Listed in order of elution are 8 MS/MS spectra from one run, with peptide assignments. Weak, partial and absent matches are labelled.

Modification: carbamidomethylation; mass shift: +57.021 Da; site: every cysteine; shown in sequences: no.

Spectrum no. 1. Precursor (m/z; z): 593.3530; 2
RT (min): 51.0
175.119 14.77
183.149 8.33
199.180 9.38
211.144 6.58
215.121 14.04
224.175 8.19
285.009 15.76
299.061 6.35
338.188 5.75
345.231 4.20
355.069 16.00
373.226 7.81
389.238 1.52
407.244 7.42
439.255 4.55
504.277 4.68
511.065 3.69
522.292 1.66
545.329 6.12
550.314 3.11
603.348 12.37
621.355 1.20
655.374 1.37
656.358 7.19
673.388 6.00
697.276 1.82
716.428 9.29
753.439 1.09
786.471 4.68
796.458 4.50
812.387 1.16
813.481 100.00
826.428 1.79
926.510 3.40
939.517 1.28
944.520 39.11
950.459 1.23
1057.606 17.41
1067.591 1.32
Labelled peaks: {"y1 +R": 175.119, "y4 +ETV": 504.277, "y5 +V": 603.348, "y6 +I": 716.428, "y7 +P": 813.481, "y7++": 407.244, "y8 +M": 944.520, "y9 +L": 1057.606, "b3 +KLM": 373.226, "y7-NH3": 796.458, "y8-H2O": 926.510, "b2-H2O": 224.175, "a3": 345.231, "PI-CO internal": 183.149, "PI internal": 211.144, "PIVE internal": 439.255}
Interpretation: KLMPIVETVR
Probability correct: 99%
Could also be: n/a
Mass error: -3.1 ppm
Neutral mass: 1184.691 Da

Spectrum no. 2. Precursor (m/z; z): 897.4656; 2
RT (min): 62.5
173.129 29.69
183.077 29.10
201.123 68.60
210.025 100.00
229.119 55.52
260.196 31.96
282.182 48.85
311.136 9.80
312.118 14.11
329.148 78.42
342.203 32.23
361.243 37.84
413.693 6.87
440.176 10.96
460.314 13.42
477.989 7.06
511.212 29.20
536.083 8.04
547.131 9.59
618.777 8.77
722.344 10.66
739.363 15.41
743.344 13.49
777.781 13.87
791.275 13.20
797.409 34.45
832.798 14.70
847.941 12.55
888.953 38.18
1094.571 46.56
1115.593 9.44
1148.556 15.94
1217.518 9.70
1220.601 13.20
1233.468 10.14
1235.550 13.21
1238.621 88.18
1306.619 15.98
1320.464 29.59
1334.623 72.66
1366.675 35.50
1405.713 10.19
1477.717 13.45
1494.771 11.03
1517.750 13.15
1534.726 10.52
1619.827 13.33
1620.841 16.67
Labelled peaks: {"y2 +LK": 260.196, "y3 +T": 361.243, "y4 +V": 460.314, "y10": 1094.571, "y12 +GS": 1238.621, "y13 +Q": 1366.675, "y16++ +TVQ": 847.941, "b2 +VT": 201.123, "b8": 797.409, "b11 +VTE[Cation:Na]": 1148.556, "b13 +GE": 1334.623, "b15 +VT": 1534.726, "y12-H2O": 1220.601, "y14-NH3": 1477.717, "y14-NH3++": 739.363, "b3-H2O": 282.182, "a2": 173.129, "a13": 1306.619, "p-NH3++": 888.953, "EV internal": 229.119}
Interpretation: VTVQQGSPVTEGEVTLK + a sodium ion in place of a proton (+21.982 Da) (site open)
Probability correct: 90%
Could also be: n/a
Neutral mass: 1792.917 Da

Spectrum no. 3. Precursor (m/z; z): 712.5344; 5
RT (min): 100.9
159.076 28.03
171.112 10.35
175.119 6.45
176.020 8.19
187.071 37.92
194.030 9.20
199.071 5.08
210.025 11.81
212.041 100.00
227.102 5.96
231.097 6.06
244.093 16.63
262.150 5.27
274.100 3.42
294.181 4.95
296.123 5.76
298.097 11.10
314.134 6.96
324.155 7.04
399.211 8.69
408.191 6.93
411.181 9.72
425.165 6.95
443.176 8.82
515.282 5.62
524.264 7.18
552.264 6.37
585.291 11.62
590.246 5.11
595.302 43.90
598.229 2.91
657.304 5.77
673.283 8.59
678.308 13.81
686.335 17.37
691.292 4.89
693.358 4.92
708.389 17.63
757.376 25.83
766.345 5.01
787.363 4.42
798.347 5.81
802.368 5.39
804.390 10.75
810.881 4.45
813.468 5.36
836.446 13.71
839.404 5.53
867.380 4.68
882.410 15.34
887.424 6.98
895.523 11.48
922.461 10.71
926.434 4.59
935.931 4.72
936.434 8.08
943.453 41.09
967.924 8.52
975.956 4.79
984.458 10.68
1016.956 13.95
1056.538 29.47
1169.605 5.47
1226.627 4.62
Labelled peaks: {"y3 +CTK": 408.191, "y7": 804.390, "y14++": 798.347, "b2 +HC": 298.097, "b3 +I": 411.181, "b4 +L": 524.264, "b5 +A": 595.302, "b6 +I": 708.389, "b7 +Q": 836.446, "y7-NH3": 787.363, "y8-CH4SO": 887.424, "y14-CH4SO++": 766.345}
Interpretation: HCILAIQPDTEFTPPELDASSFHM[Oxidation]GPELCTK at M+1
Probability correct: 85%
Could also be: n/a
Neutral mass: 3557.636 Da (M+1 peak)

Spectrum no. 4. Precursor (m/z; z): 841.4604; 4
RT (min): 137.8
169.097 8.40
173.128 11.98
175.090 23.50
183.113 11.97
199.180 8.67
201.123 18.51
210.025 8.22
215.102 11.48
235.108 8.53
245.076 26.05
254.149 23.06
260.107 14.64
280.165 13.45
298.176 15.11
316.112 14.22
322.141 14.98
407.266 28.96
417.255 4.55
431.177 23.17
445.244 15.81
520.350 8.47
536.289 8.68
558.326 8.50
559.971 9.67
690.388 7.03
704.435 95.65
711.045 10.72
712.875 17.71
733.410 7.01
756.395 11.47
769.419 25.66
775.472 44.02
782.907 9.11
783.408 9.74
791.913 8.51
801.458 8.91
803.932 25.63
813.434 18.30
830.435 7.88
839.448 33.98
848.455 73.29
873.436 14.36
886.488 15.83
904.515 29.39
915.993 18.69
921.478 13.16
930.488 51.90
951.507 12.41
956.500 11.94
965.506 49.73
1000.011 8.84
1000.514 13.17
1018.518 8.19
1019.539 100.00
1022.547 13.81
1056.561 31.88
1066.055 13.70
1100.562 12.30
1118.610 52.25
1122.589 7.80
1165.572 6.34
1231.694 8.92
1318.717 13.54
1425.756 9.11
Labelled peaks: {"y3 +FLK": 407.266, "y4 +L": 520.350, "y6 +PS": 704.435, "y7 +A": 775.472, "y8 +E": 904.515, "y9 +D": 1019.539, "y10 +V": 1118.610, "y11 +L": 1231.694, "y12 +S": 1318.717, "b3 +SAY": 322.141, "b13++": 712.875, "b14++ +I": 769.419, "b16++ +SA": 848.455, "b18++ +YA": 965.506, "b15-H2O++": 803.932, "b16-H2O++": 839.448, "b17-NH3++": 921.478, "b18-H2O++": 956.500, "b20-H2O++": 1056.561, "AP internal": 169.097, "SL-CO internal": 173.128, "SL-H2O internal": 183.113, "SL internal": 201.123, "VD internal": 215.102, "AY internal": 235.108, "DE internal": 245.076, "PSL-H2O internal": 280.165, "PSL internal": 298.176, "DEA internal": 316.112, "PSLF internal": 445.244, "PSLFL internal": 558.326}
Interpretation: SAYSSLKRPYSLAISAYALSLVDEAPSLFLK at M+2
Probability correct: 90%
Could also be: n/a
Neutral mass: 3361.812 Da (M+2 peak)

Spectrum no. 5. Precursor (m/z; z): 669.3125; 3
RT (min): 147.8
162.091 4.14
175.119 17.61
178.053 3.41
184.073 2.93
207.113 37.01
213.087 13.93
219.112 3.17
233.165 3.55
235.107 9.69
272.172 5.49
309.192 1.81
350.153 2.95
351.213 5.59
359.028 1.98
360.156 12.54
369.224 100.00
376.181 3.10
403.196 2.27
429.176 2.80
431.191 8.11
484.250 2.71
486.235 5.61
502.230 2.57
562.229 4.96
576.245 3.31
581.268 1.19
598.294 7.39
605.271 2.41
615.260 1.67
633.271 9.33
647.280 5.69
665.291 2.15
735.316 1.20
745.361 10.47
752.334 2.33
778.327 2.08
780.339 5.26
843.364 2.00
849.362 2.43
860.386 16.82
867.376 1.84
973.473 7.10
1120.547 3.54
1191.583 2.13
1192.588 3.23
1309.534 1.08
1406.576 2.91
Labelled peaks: {"y1 +R": 175.119, "y2 +P": 272.172, "y3 +P": 369.224, "y4 +D": 484.250, "y5 +N": 598.294, "y6 +F": 745.361, "y7 +D": 860.386, "y8 +L": 973.473, "y9 +F": 1120.547, "y10 +A": 1191.583, "b2 +SF": 235.107, "b6": 665.291, "y3-H2O": 351.213, "y5-NH3": 581.268, "y7-NH3": 843.364, "b4-H2O": 429.176, "b5-H2O": 576.245, "b6-H2O": 647.280, "a2": 207.113, "PD internal": 213.087, "FA internal": 219.112, "FPD internal": 360.156, "PDFA internal": 431.191, "y10 M+1": 1192.588}
Interpretation: SFPDFAM[Oxidation]AFLDFNDPPR at M+3
Probability correct: 99%
Could also be: n/a
Neutral mass: 2004.916 Da (M+3 peak)

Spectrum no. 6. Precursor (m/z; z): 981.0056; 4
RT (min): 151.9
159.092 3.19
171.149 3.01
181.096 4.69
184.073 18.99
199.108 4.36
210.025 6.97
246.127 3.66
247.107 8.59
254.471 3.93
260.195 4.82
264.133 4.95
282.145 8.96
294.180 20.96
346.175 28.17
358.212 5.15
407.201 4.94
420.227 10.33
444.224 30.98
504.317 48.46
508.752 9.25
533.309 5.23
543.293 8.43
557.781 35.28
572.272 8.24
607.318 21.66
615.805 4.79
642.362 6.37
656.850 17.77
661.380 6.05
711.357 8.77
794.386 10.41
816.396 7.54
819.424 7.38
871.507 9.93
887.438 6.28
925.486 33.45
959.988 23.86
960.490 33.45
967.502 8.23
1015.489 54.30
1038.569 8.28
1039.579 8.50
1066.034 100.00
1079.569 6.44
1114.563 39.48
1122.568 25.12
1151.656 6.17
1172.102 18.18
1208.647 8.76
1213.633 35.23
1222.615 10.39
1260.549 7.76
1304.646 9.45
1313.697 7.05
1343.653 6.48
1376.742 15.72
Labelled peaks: {"y2 +LK": 260.195, "y3 +C": 420.227, "y4 +L": 533.309, "y5 +Q": 661.380, "y7 +PI": 871.507, "y11": 1376.742, "y17++": 959.988, "y19++ +PD": 1066.034, "y20++ +L": 1122.568, "y21++ +V": 1172.102, "y22++ +T": 1222.615, "b5": 572.272, "b7 +PF": 816.396, "b8 +A": 887.438, "b9 +Q": 1015.489, "b10 +V": 1114.563, "b11 +V": 1213.633, "TP-H2O internal": 181.096, "TP internal": 199.108, "TPF internal": 346.175, "FPI internal": 358.212, "PFAQ internal": 444.224, "PFAQV internal": 543.293, "PFAQVV internal": 642.362, "y17++ M+1": 960.490}
Interpretation: MPELTPFAQVVVYTVLPDGEAVADSRDFPIQLCLK at M+2
Probability correct: 95%
Could also be: n/a
Neutral mass: 3919.993 Da (M+2 peak)

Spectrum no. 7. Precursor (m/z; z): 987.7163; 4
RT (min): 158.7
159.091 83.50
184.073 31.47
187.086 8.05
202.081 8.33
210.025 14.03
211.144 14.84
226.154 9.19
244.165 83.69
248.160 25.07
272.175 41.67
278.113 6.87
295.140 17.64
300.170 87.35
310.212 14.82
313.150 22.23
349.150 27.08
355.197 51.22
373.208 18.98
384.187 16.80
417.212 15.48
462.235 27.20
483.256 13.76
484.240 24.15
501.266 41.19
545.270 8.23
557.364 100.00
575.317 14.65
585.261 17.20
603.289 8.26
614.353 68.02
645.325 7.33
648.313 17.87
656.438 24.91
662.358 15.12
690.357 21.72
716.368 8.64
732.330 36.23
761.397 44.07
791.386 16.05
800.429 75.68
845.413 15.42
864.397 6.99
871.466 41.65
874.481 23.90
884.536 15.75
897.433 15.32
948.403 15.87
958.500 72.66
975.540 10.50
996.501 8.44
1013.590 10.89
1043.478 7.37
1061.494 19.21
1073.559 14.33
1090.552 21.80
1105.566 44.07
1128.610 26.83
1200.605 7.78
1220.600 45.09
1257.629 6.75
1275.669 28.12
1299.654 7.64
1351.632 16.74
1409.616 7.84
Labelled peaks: {"y2 +PK": 244.165, "y3 +E": 373.208, "y4 +Q": 501.266, "y5 +I": 614.353, "y6 +W": 800.429, "y7 +A": 871.466, "y8 +S": 958.500, "y9 +F": 1105.566, "y10 +D": 1220.600, "y11 +M": 1351.632, "b2 +IW": 300.170, "b6": 690.357, "b7 +A": 761.397, "b8 +L": 874.481, "b10 +TD": 1090.552, "y2-H2O": 226.154, "y3-H2O": 355.197, "y4-H2O": 483.256, "y4-NH3": 484.240, "a2": 272.175, "SN-H2O internal": 184.073, "SN internal": 202.081, "GGY internal": 278.113, "PSQ-H2O internal": 295.140, "PSQ internal": 313.150, "SNF internal": 349.150, "PSQA internal": 384.187, "SNFL internal": 462.235, "PSQASN internal": 585.261, "Imm-W": 159.091}
Interpretation: IWLGGYALTDPSQASNFLWTDGSNMDFSAWIQEPK at M+2
Probability correct: 70%
Could also be: IWLGGYALTDPSQASN[Deamidated]FLWTDGSNMDFSAWIQEPK at M+1 (10%); IWLGGYALTDPSQASNFLWTDGSN[Deamidated]MDFSAWIQEPK at M+1 (10%)
Either deamidation, or the instrument picked a heavier isotope.
Neutral mass: 3946.836 Da (M+2 peak)

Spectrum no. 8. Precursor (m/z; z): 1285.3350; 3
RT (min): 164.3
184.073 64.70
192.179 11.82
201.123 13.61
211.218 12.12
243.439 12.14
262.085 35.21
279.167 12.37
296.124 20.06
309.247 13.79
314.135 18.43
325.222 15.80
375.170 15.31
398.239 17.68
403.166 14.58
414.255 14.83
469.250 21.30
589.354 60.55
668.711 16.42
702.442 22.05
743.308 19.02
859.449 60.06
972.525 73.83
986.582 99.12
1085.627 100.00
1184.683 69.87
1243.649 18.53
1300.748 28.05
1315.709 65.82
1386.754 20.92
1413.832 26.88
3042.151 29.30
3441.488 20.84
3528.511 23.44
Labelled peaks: {"y5": 589.354, "y6 +L": 702.442, "y10": 986.582, "y13 +NSI": 1300.748, "y14 +I": 1413.832, "b2 +NM[Oxidation]": 262.085, "b3 +L": 375.170, "PDT-H2O internal": 296.124, "PDT internal": 314.135}
Interpretation: NM[Oxidation]LPDTVSSTYITIEGDSLADTVINSIGGAVLSELIK at M+1
Probability correct: 60%
Could also be: n/a
Neutral mass: 3852.983 Da (M+1 peak)

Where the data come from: Origin (species): Salmo salar. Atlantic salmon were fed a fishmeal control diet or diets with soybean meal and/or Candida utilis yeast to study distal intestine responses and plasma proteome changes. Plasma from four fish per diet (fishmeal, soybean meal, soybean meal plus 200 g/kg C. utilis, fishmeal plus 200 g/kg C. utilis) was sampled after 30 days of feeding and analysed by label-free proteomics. Sample conditions: material: blood plasma. The sample was digested using trypsin. Measured on Q Exactive.